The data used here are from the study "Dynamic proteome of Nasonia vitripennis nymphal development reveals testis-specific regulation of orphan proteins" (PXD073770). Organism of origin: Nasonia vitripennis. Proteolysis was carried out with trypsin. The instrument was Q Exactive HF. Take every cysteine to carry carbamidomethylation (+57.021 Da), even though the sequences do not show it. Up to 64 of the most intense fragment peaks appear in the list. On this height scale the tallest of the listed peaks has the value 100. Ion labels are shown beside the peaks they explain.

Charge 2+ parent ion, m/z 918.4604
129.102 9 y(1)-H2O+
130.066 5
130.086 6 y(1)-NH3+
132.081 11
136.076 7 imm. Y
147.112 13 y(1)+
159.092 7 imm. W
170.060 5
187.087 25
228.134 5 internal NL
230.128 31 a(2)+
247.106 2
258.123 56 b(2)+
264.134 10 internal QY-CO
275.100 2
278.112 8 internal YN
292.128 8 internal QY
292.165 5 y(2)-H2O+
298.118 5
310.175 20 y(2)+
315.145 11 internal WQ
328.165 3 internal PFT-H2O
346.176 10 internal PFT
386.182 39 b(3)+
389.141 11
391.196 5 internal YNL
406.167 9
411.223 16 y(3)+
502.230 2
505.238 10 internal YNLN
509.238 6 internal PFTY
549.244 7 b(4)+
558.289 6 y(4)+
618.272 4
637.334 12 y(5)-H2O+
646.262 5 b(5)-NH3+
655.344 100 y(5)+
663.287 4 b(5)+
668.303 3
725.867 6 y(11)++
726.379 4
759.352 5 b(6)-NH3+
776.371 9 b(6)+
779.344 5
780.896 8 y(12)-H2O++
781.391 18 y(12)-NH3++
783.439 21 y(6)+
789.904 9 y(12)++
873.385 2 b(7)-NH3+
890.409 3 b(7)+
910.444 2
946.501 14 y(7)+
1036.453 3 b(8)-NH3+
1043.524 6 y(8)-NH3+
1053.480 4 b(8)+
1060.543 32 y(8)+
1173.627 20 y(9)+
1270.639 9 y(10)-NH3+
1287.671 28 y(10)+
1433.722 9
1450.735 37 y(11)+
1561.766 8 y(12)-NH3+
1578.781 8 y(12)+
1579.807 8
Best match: AWQYNLNYKPFTYK
How sure: confident
Also possible: n/a
Modified residues: none
Formula: C90H122N20O22
Calculated mass: 1834.9043 Da
Precursor mass error: +1.1 ppm
Matched intensity: 86%
Bonds covered: 12 of 13
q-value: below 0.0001